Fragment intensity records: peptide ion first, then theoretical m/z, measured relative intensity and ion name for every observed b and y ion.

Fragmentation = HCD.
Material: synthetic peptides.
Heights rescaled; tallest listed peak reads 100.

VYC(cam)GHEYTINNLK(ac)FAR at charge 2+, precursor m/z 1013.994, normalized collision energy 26
175.119, int 11 "y1"
246.156, int 5 "y2"
263.139, int 3 "b2"
393.224, int 20 "y3"
423.170, int 5 "b3"
563.330, int 10 "y4"
617.250, int 32 "b5"
676.414, int 5 "y5"
746.293, int 55 "b6"
774.402, int 24 "y12(2+)"
790.457, int 6 "y6"
802.913, int 23 "y13(2+)"
882.928, int 100 "y14(2+)"
904.500, int 41 "y7"
909.356, int 34 "b7"
964.460, int 35 "y15(2+)"
1010.404, int 13 "b8"
1017.584, int 33 "y8"
1118.632, int 66 "y9"
1123.488, int 12 "b9"
1237.531, int 4 "b10"
1281.695, int 81 "y10"
1351.574, int 4 "b11"
1410.738, int 54 "y11"
1547.797, int 6 "y12"
1604.818, int 12 "y13"
1634.763, int 6 "b13"

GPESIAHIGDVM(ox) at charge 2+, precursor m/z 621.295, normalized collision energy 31
155.081, int 41 "b2"
166.053, int 100 "y1"
265.122, int 27 "y2"
284.124, int 25 "b3"
371.156, int 11 "b4"
380.149, int 3 "y3"
437.170, int 6 "y4"
484.240, int 2 "b5"
489.238, int 6 "b10(2+)"
538.772, int 1 "b11(2+)"
550.254, int 12 "y5"
555.277, int 2 "b6"
592.784, int 12 "y11(2+)"
687.313, int 14 "y6"
692.336, int 11 "b7"
758.350, int 40 "y7"
805.420, int 17 "b8"
862.442, int 4 "b9"
871.434, int 18 "y8"
958.466, int 36 "y9"
977.469, int 27 "b10"
1076.537, int 31 "b11"
1087.509, int 18 "y10"

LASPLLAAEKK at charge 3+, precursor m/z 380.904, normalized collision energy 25
147.113, int 7 "y1"
185.128, int 28 "b2"
238.147, int 3 "y4(2+)"
272.160, int 4 "b3"
273.666, int 9 "y5(2+)"
275.208, int 17 "y2"
330.208, int 5 "y6(2+)"
369.213, int 8 "b4"
386.750, int 4 "y7(2+)"
404.250, int 5 "y3"
435.276, int 100 "y8(2+)"
475.287, int 24 "y4"
478.792, int 72 "y9(2+)"
482.297, int 23 "b5"
514.311, int 33 "y10(2+)"
546.325, int 63 "y5"
595.381, int 6 "b6"
659.409, int 39 "y6"
772.493, int 16 "y7"
869.545, int 11 "y8"

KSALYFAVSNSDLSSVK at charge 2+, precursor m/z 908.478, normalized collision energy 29
147.113, int 22 "y1"
216.134, int 11 "b2"
246.181, int 11 "y2"
333.213, int 11 "y3"
400.255, int 22 "b4"
420.245, int 22 "y4"
533.329, int 22 "y5"
563.319, int 44 "b5"
710.387, int 33 "b6"
781.424, int 22 "b7"
849.431, int 22 "y8"
880.493, int 56 "b8"
936.463, int 100 "y9"
1035.532, int 44 "y10"
1106.569, int 78 "y11"
1253.637, int 89 "y12"
1283.627, int 22 "b12"
1416.701, int 67 "y13"

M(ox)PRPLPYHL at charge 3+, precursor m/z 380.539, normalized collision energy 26
132.102, int 16 "y1"
201.102, int 15 "b3(2+)"
249.628, int 19 "b4(2+)"
265.142, int 29 "y4(2+)"
269.161, int 63 "y2"
306.170, int 33 "b5(2+)"
354.697, int 3 "b6(2+)"
370.211, int 2 "y6(2+)"
401.197, int 27 "b3"
432.224, int 22 "y3"
436.228, int 2 "b7(2+)"
448.261, int 5 "y7(2+)"
496.787, int 67 "y8(2+)"
498.249, int 3 "b4"
504.758, int 2 "b8(2+)"
529.277, int 100 "y4"
611.333, int 16 "b5"
642.361, int 4 "y5"
739.414, int 6 "y6"
871.449, int 6 "b7"

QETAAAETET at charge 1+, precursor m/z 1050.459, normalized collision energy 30
258.108, int 100 "b2"
359.156, int 61 "b3"
430.193, int 71 "b4"
501.230, int 82 "b5"
572.267, int 76 "b6"
701.310, int 32 "b7"
802.358, int 34 "b8"
931.400, int 26 "b9"

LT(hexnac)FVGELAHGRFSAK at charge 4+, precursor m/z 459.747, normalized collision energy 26
147.113, int 2 "y1"
401.720, int 2 "y7(2+)"
437.238, int 2 "y8(2+)"
473.589, int 5 "y13(3+)"
493.780, int 5 "y9(2+)"
558.301, int 4 "y10(2+)"
586.812, int 57 "y11(2+)"
636.346, int 41 "y12(2+)"
665.373, int 4 "y6"
709.881, int 100 "y13(2+)"
766.399, int 2 "b12(2+)"
802.432, int 4 "y7"
873.469, int 3 "y8"
986.553, int 2 "y9"
1172.617, int 1 "y11"

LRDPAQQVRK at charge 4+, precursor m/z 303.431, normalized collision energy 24
147.113, int 5 "y1"
193.113, int 34 "b3(2+)"
241.640, int 6 "b4(2+)"
270.192, int 12 "b2"
276.168, int 22 "y7(3+)"
303.214, int 83 "y2"
329.703, int 23 "y5(2+)"
341.188, int 4 "b6(2+)"
365.222, int 46 "y6(2+)"
366.544, int 27 "y9(3+)"
385.219, int 100 "b3"
402.282, int 21 "y3"
413.748, int 49 "y7(2+)"
482.272, int 39 "b4"
530.341, int 33 "y4"
658.399, int 18 "y5"
729.437, int 15 "y6"